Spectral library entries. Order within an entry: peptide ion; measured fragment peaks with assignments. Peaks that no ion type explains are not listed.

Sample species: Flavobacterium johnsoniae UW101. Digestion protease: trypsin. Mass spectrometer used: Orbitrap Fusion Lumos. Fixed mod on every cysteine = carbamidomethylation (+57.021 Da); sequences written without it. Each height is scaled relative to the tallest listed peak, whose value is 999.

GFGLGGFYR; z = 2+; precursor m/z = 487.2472
120.080 | 357 immonium F; 136.075 | 35 immonium Y; 143.117 | 143 int GL-28; 158.092 | 22 y1-17; 171.112 | 27 int GL;
175.118 | 88 y1; 177.102 | 746 a2; 205.097 | 246 b2; 262.118 | 402 b3; 321.155 | 85 y2-17;
338.182 | 35 y2; 468.221 | 15 y3-17; 478.242 | 70 p-18^2; 485.250 | 26 y3; 542.271 | 133 y4;
582.266 | 44 y5-17; 599.292 | 999 y5; 712.376 | 146 y6; 752.370 | 44 y7-17; 769.396 | 852 y7
Estimated probability: 99%